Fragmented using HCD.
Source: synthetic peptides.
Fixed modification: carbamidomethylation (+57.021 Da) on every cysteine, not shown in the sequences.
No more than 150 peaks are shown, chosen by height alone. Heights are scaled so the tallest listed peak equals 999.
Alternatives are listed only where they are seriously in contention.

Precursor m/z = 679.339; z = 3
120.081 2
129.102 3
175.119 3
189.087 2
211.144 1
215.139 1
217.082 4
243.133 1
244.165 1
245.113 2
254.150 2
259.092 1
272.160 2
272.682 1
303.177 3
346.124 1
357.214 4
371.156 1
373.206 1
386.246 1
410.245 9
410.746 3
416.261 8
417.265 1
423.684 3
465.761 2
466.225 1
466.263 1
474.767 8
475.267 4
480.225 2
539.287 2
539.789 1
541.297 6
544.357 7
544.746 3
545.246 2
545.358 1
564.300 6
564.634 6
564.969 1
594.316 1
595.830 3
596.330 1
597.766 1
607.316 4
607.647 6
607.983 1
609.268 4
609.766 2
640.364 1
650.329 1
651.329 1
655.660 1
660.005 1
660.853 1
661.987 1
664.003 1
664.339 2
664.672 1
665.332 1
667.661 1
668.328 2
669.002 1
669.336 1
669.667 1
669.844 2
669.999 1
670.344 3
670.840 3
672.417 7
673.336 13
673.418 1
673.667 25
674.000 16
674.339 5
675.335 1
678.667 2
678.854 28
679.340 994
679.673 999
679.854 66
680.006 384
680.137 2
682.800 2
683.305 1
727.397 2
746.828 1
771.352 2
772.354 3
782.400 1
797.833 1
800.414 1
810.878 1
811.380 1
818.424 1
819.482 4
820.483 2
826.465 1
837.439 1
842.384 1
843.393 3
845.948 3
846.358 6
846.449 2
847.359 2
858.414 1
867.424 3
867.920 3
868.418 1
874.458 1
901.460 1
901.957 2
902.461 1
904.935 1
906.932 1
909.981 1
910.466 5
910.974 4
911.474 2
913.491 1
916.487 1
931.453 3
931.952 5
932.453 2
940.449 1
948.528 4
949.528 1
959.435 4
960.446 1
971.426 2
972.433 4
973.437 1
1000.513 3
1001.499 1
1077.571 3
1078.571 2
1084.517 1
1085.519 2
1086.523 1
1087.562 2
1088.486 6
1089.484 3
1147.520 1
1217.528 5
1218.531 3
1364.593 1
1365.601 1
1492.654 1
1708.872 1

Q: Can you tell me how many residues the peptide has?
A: Its length is 16 residues.

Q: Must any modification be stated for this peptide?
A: No, there is none to report.

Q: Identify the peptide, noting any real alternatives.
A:
- SEESRQEIEEFQKLQR, 0.99

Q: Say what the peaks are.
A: [(679.673, "precursor+++ iso1"), (679.340, "precursor+++"), (680.006, "precursor+++ iso2"), (673.667, "precursor-NH3+++"), (674.000, "precursor-NH3+++ iso1"), (673.336, "precursor-H2O+++"), (410.245, "y6++"), (474.767, "y7++"), (416.261, "y3"), (544.357, "y4"), (672.417, "y5"), (1088.486, "b9"), (846.358, "b7"), (564.634, "y13+++ iso1"), (607.647, "y14+++ iso1"), (564.300, "y13+++"), (1217.528, "b10"), (674.339, "precursor-NH3+++ iso2"), (931.952, "b15++ iso1"), (910.466, "y14++"), (819.482, "y6"), (948.528, "y7"), (607.316, "y14+++"), (609.268, "b10++"), (910.974, "y14++ iso1"), (959.435, "b8"), (475.267, "y7++ iso1"), (217.082, "b2"), (175.119, "y1"), (1077.571, "y8"), (410.746, "y6++ iso1"), (867.920, "b14++ iso1"), (544.746, "b9++"), (867.424, "b14++"), (303.177, "y2"), (595.830, "y9++"), (845.948, "y13++"), (1089.484, "b9 iso1"), (931.453, "b15++"), (423.684, "b7++"), (1218.531, "b10 iso1"), (189.087, "a2"), (846.449, "y13++ iso1"), (847.359, "b7 iso1"), (465.761, "y7-H2O++"), (901.957, "y14-NH3++"), (682.800, "b11++"), (539.287, "y8++"), (1078.571, "y8 iso1"), (480.225, "b8++"), (820.483, "y6 iso1"), (545.246, "b9++ iso1"), (120.081, "imm. F"), (932.453, "b15++ iso2"), (609.766, "b10++ iso1"), (911.474, "y14++ iso2"), (949.528, "y7 iso1"), (673.418, "y5 iso1"), (545.358, "y4 iso1"), (902.461, "y14-NH3++ iso1"), (1365.601, "b11 iso1"), (272.682, "y4++"), (596.330, "y9++ iso1"), (1492.654, "b12"), (650.329, "y15+++"), (539.789, "y8++ iso1"), (858.414, "b14-H2O++"), (960.446, "b8 iso1"), (564.969, "y13+++ iso2"), (1364.593, "b11"), (259.092, "internal EE"), (868.418, "b14++ iso2"), (466.263, "y7-H2O++ iso1"), (417.265, "y3 iso1"), (607.983, "y14+++ iso2"), (683.305, "b11++ iso1"), (810.878, "b13++"), (901.460, "y14-H2O++"), (346.124, "b3"), (243.133, "internal EI"), (746.828, "b12++"), (837.439, "y13-NH3++"), (215.139, "internal EI-CO"), (811.380, "b13++ iso1")]